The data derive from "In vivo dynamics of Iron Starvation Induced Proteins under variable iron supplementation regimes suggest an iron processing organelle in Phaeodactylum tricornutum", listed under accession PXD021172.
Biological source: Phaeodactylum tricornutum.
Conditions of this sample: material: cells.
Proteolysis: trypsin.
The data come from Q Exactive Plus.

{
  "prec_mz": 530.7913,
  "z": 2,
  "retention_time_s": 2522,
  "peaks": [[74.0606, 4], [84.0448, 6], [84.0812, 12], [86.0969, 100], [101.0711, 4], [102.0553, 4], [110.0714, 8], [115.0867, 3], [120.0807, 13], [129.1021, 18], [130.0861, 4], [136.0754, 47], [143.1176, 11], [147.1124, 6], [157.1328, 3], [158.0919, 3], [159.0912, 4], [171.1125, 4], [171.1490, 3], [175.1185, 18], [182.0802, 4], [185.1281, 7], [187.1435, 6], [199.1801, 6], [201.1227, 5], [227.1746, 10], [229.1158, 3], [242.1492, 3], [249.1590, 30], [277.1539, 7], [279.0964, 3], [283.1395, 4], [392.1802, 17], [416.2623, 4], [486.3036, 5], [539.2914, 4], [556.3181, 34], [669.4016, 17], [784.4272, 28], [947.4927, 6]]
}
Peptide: LYDLPNAVR
ID confidence: almost certain, 99%
Alternatives: none in contention
Modifications: none | Formula: C48H77N13O14 | Mass error: -3.1 ppm | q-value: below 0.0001 | Species: Phaeodactylum tricornutum | Order not shown by the fragments: P5-V8
Explained peaks:
175.12: y_1
556.32: y_5
669.40: y_6
784.43: y_7
947.49: y_8
277.15: b_2
392.18: b_3
158.09: y_1-NH3
539.29: y_5-NH3
249.16: a_2
143.12: int AV-CO
171.11: int AV
201.12: int DL-CO
229.12: int DL
279.10: int YD
283.14: int PNA
86.10: immonium L/I
136.08: immonium Y